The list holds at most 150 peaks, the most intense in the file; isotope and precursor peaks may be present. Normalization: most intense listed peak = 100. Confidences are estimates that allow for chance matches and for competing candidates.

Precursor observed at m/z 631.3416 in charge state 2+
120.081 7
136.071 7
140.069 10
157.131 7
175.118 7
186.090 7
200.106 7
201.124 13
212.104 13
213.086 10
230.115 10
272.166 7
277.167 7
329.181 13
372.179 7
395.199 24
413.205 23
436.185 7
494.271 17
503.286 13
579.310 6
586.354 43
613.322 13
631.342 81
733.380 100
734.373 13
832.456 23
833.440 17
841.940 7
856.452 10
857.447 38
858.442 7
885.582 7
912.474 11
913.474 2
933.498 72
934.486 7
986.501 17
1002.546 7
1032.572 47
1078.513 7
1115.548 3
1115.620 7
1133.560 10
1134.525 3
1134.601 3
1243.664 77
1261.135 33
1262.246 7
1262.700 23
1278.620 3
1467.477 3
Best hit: QTVTVTENLTR (confidence 0.99)
Modifications: none; Molecular formula: C52H92N16O20; Error: +1.0 ppm; Matched intensity: 50%; Cleavages seen: 7 of 10; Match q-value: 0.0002; Precursor neutral mass: 1260.669 Da; Order not fixed by the main ion series: Q1-T2, T6-E7, N8-L9
Assignments: 175.118 is y1; 503.286 is y4; 733.380 is y6; 832.456 is y7; 933.498 is y8; 1032.572 is y9; 230.115 is b2; 329.181 is b3; 986.501 is b9; 1115.620 is y10-H2O; 212.104 is b2-H2O; 213.086 is b2-NH3; 413.205 is b4-NH3; 613.322 is b6-NH3; 631.342 is precursor^2+; 201.124 is int(TV)

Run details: Conditions of this sample: organism: Schwanniomyces etchellsii; strain: CECT 11406; material: yeast cells. Digestion was done with trypsin. Instrument: TripleTOF 6600+.